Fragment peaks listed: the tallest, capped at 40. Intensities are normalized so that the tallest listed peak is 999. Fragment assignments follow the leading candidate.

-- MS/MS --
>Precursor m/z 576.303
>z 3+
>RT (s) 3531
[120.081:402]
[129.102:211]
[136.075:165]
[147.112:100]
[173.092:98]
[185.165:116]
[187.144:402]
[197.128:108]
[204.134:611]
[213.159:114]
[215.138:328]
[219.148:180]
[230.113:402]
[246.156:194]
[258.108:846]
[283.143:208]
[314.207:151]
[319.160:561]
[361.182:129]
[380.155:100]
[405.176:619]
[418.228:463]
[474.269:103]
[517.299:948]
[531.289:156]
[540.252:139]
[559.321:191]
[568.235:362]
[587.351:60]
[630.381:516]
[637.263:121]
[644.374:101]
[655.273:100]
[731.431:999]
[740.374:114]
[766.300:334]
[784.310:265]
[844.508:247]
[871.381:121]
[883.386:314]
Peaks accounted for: 731.431 (y7), 517.299 (y5), 258.108 (b2), 405.176 (b3), 204.134 (y2), 319.160 (y3), 630.381 (y6), 418.228 (y4), 120.081 (immonium F), 230.113 (a2), 187.144 (internal LT-28), 568.235 (b4), 766.300 (b6-18), 215.138 (internal LT), 883.386 (b7), 784.310 (b6), 844.508 (y8), 129.102 (y1-18), 136.075 (immonium Y), 314.207 (internal VLT), 637.263 (b5-18), 185.165 (internal VL-28), 213.159 (internal VL), 197.128 (internal LT-18), 147.112 (y1), 655.273 (b5)
Possible peptides:
#1 (+57.02)-AEFYSEVLTIVVDGK, probability 70%
Observed mass: 1725.887 Da

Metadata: Sample details: method: data-dependent acquisition. Proteolysis was carried out with trypsin. Which fragmentation method? HCD.